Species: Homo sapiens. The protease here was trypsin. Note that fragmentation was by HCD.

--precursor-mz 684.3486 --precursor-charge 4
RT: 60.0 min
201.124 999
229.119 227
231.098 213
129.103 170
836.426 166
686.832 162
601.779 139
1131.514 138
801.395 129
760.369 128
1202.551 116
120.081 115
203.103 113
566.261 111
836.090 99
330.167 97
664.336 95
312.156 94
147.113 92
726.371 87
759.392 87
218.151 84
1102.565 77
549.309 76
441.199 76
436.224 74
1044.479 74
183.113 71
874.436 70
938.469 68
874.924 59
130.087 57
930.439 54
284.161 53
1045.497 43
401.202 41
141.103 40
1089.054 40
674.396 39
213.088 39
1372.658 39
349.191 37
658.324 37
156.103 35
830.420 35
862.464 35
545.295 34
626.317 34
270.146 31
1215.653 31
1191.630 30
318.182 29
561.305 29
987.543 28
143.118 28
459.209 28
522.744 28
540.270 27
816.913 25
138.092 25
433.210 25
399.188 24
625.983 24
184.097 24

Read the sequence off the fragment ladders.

For the precursor at m/z 684.3486 in charge state 4+, the neutral mass is 2733.365 Da.

Series: y; read from: C-terminus; start: water plus a proton (19.018):
y1 147.113: +128.095 = K
y2 218.151: +71.038 = A
y3 349.191: +131.040 = M
y4 436.224: +87.033 = S
y5 549.309: +113.085 = L/I
y6 664.336: +115.027 = D
y7 801.395: +137.059 = H
y8 930.439: +129.044 = E
y9 1044.479: +114.040 = N
y10 1131.514: +87.035 = S
y11 1202.551: +71.037 = A
y13 1372.658: +170.107 = perhaps A + V, or G + L/I (order unknown)
What is left from the last y ion to MH+: 1361.71 = a gap, not read here

b series, N-terminal end first, starting from the mass of a proton (1.007):
b2 229.119: +228.112 = perhaps D + L/I, or E + V, or M + P (order unknown)
b3 330.167: +101.048 = T
b4 459.209: +129.042 = E
b ion 987.543: +528.334 = a gap, not read here
b ion 1102.565: +115.022 = D
b ion 1215.653: +113.088 = L/I

Across the two ladders, b 1215.653 to the complement of y 1372.658: 147.07 = F

Partial sequence: [228.112]TE[528.334]DLF[170.107]ASNEHDLSMAK. L is written for L/I.

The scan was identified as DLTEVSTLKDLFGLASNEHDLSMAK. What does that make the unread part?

The gap of 228.112 is DL, calculated 228.111.
The gap of 528.334 is VSTLK, calculated 528.327.
The gap of 170.107 is GL, calculated 170.106.
Whole peptide: calculated 2733.353 Da, measured 2733.365.

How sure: high
Interpreted peaks: 201.124 is a2, 229.119 is b2, 231.098 is internal-TE, 129.103 is y1-H2O, 836.426 is y23(3+) M+1, 686.832 is y13(2+), 601.779 is y11(2+), 1131.514 is y10, 801.395 is y7, 760.369 is y14(2+), 1202.551 is y11, 120.081 is imm F, 203.103 is internal-TE-CO, 566.261 is y10(2+), 836.090 is y23(3+), 330.167 is b3, 664.336 is y6, 312.156 is b3-H2O, 147.113 is y1, 726.371 is y20(3+), 759.392 is y21(3+), 218.151 is y2, 1102.565 is b10, 549.309 is y5, 441.199 is b4-H2O, 436.224 is y4, 1044.479 is y9, 938.469 is y17(2+), 130.087 is y1-NH3, 930.439 is y8, 401.202 is y7(2+), 1089.054 is y20(2+), 213.088 is internal-TE-H2O, 1372.658 is y13, 349.191 is y3, 658.324 is y12(2+), 626.317 is y17(3+) M+1, 1215.653 is b11, 318.182 is internal-LFG, 987.543 is b9, 459.209 is b4, 522.744 is y9(2+), 540.270 is b5-H2O, 816.913 is y15(2+), 433.210 is internal-DLFG, 625.983 is y17(3+)